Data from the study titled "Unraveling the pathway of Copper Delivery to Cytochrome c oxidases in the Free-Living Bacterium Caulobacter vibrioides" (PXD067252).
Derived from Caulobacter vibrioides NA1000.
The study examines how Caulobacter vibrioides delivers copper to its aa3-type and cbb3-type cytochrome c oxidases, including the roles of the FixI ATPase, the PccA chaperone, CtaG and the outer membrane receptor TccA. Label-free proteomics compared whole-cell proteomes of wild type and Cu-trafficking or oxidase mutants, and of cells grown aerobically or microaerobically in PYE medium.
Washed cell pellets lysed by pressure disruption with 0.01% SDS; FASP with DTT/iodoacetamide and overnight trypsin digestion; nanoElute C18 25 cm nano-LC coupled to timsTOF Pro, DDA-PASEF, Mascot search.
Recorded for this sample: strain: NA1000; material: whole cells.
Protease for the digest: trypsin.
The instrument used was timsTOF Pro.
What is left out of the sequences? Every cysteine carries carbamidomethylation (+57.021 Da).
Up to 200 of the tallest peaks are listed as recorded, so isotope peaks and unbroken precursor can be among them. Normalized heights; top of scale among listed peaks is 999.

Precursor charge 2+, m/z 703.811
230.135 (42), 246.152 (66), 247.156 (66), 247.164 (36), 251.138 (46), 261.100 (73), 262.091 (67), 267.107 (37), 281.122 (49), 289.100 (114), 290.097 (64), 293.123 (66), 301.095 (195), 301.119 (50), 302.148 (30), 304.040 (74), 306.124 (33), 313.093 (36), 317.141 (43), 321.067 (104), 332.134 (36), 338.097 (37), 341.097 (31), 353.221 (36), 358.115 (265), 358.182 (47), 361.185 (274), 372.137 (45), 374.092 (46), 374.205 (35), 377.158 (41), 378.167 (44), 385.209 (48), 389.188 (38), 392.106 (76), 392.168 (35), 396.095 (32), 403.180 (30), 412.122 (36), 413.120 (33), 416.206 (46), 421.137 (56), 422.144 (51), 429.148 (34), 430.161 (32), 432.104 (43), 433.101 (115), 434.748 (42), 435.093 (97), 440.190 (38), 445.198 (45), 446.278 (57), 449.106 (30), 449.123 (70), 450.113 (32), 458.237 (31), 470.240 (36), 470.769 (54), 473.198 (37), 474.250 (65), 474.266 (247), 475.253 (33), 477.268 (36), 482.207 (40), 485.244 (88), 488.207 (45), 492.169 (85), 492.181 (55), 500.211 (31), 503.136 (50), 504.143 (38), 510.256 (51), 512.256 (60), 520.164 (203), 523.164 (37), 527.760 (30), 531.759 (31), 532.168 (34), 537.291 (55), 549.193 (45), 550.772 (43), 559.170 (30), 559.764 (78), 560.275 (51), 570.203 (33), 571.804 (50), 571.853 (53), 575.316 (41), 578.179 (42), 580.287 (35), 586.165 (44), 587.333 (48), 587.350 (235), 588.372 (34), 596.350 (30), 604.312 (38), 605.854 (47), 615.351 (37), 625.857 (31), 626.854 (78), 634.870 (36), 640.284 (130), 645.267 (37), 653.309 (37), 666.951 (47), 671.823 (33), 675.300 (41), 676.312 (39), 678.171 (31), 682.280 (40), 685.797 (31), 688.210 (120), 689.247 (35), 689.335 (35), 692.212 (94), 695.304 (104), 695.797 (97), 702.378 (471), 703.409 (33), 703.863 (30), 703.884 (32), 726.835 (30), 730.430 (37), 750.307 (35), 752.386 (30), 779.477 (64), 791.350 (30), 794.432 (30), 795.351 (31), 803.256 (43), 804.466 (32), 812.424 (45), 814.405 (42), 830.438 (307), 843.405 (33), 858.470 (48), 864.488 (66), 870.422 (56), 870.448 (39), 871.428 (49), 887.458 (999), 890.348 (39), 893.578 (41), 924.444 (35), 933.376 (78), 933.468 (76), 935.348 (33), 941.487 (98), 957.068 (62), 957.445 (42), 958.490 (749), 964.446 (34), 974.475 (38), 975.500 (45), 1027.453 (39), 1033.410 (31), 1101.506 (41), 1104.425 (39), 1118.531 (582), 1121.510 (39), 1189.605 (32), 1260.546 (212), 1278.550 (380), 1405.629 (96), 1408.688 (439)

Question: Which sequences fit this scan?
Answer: GACCAGQDILDAR (confident)

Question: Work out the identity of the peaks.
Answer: 887.458 y8, 958.490 y9, 1118.531 y10, 1278.550 y11, 830.438 y7, 361.185 y3, 474.266 y4, 587.350 y5, 1260.546 y11-H2O, 520.164 b5, 688.210 b7-NH3, 289.100 b3, 321.067 int CC, 695.304 p-NH3(2+), 941.487 y9-NH3, 492.169 a5, 559.764 y10(2+), 392.106 int ACC, 261.100 a3, 449.123 b4, 246.152 y2, 870.422 y8-NH3, 871.428 y8-NH3 iso1, 812.424 y7-H2O, 550.772 y10-H2O(2+), 803.256 b8-NH3, 675.300 y12(2+), 1101.506 y10-NH3, 559.170 b6-H2O

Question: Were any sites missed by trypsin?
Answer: None present.

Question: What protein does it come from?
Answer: tRNA-specific 2-thiouridylase MnmA (mnmA, P58074), residues 55 to 67.